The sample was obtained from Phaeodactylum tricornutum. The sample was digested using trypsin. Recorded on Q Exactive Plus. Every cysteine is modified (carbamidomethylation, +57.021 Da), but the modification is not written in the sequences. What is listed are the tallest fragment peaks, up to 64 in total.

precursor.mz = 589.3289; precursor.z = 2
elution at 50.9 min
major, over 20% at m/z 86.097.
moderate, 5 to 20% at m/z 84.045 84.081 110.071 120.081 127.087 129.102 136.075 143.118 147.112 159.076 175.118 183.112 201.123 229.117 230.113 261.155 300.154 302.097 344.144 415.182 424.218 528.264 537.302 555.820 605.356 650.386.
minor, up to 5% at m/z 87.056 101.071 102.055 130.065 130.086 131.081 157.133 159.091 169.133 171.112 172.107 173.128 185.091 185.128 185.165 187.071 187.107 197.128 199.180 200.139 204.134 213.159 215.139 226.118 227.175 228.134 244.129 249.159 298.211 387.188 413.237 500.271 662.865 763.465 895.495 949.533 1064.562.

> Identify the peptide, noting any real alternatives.
IDDALLLYNK, 99%

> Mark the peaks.
84.081 [K-NH3 immonium], 86.097 [L/I immonium], 87.056 [N immonium], 129.102 [y1-H2O+], 130.086 [y1-NH3+], 136.075 [Y immonium], 147.112 [y1+], 157.133 [int AL-CO], 159.076 [int DA-CO], 185.128 [int AL], 187.071 [int DA], 199.180 [int LL-CO], 201.123 [a2+], 227.175 [int LL], 229.117 [b2+], 244.129 [y2-NH3+], 261.155 [y2+], 298.211 [int ALL], 300.154 [int DAL], 302.097 [int DDA], 344.144 [b3+], 387.188 [a4+], 413.237 [int DALL], 415.182 [b4+], 424.218 [y3+], 500.271 [a5+], 528.264 [b5+], 537.302 [y4+], 650.386 [y5+], 763.465 [y6+], 949.533 [y8+], 1064.562 [y9+]

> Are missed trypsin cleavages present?
The peptide contains none.

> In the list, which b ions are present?
b2, b3, b4 and b5.